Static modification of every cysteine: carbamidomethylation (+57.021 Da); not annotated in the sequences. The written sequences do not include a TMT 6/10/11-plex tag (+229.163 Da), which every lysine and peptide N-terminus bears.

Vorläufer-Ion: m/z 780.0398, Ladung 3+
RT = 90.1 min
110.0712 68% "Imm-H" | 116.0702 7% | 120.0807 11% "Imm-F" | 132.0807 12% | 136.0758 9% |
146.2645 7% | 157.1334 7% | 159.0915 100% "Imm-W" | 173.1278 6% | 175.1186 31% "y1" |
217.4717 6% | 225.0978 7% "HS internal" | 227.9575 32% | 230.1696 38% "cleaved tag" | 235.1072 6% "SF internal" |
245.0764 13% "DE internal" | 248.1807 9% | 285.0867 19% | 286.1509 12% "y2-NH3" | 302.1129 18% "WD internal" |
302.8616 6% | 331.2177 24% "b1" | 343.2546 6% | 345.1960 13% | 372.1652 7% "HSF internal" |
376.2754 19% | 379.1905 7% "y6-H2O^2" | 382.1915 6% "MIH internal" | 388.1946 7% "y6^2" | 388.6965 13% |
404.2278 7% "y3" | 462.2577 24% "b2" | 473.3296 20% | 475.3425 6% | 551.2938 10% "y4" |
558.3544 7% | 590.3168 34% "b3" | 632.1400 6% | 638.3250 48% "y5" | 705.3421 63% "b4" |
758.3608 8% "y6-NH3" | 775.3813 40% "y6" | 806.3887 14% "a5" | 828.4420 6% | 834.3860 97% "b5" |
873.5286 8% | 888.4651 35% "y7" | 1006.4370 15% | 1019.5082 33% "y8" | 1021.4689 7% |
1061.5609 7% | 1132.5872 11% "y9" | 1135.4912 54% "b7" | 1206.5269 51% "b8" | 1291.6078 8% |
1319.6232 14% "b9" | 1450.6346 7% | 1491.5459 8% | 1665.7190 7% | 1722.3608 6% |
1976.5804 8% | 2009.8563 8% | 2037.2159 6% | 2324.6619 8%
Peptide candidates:
1) TMQDEWDALMIHSFTQR 0.99
Modified residues: only the fixed ones; Molecular formula: C99[13C]4H157N26[15N]O31S2; Precursor mass error: -4.7 ppm; Share of listed intensity explained: 74%; Backbone bonds with an ion: 14 of 16; Taxon: Drosophila melanogaster; Observed mass: 2337.098 Da; Residues whose order the peaks leave open: W6-D7, T15-Q16

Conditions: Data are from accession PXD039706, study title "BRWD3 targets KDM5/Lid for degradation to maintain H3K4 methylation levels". Taxonomy: Drosophila melanogaster. Sample conditions: material: embryos; time: 18-24 h after egg laying; extract: anti-HA immunoprecipitation; mixed conditions: BRWD3-HA IP and Oregon-R control IP, 3 replicates each. The proteins underwent trypsin digestion. The fragmentation method was HCD, and the measurements were made on Orbitrap Fusion.